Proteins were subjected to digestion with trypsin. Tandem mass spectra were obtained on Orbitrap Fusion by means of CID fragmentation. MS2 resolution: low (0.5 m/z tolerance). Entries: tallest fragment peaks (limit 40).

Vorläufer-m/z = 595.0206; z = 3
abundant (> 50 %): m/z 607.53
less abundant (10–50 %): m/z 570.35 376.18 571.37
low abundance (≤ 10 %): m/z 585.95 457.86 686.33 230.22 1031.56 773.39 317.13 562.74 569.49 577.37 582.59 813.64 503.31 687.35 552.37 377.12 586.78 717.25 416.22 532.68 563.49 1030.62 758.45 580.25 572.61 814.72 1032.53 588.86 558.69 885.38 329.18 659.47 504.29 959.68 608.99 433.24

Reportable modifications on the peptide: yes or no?
Yes. Modification list: a TMT 6/10/11-plex tag on the N-terminus and a TMT 6/10/11-plex tag on K13.

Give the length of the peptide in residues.
The peptide is 13 residues long.

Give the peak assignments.
376.18 is y1 +K[TMT6plex], 570.35 is y3 +PP, 562.74 is y8++, 758.45 is b6, 457.86 is b7++ +R, 607.53 is b10++ +PSD, 552.37 is y3-H2O, 503.31 is a3, 377.12 is y1 isotope, 571.37 is y3 isotope

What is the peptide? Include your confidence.
[TMT6plex]-VTTGAVRPSDPPK[TMT6plex]
Est. probability: 0.98

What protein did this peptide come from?
Sickle tail protein homolog (KIAA1217, Q5T5P2), residues 1205 to 1217.

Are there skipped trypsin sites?
None present.

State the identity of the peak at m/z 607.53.
The identity of the m/z 607.53 peak is b10++: the first 10 residues (VTTGAVRPSD), charge 2+.